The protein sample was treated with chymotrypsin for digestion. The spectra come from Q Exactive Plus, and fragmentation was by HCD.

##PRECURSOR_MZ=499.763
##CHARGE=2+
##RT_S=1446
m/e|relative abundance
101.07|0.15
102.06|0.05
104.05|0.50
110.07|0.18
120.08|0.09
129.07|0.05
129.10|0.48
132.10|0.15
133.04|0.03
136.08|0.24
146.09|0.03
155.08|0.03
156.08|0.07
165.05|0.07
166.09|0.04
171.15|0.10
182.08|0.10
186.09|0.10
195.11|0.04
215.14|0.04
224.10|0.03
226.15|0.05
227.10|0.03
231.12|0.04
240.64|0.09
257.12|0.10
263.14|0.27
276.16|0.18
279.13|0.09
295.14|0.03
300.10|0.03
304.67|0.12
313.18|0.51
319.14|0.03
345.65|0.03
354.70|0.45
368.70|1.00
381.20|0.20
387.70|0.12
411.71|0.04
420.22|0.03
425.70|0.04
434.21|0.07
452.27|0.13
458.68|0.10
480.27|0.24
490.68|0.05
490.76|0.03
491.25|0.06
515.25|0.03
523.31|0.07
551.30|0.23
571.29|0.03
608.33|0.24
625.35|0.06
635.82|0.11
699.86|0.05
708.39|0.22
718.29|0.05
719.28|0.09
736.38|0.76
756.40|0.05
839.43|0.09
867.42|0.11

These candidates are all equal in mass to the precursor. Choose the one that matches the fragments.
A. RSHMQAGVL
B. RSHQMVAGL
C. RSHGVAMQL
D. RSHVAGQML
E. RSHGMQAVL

Option D: RSHVAGQML. In terms of matched b and y ions, the counts are 4 for A, 4 for B, 6 for C, 13 for D and 4 for E.

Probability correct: 0.99
Peaks accounted for: y1 (132.10), y2 (263.14), b3 (381.20), b4 (480.27), b4²⁺ (240.64), b5 (551.30), b5²⁺ (276.16), b6 (608.33), b6²⁺ (304.67), b7 (736.38), b7²⁺ (368.70), b8 (867.42), b8²⁺ (434.21), b8-NH3²⁺ (425.70), a4 (452.27), a5 (523.31), a7 (708.39), a8 (839.43), precursor-H2O²⁺ (490.76), precursor-NH3²⁺ (491.25), AG internal (129.07), GQ internal (186.09), AGQ internal (257.12), Imm-Q (101.07), Imm-M (104.05), Imm-H (110.07)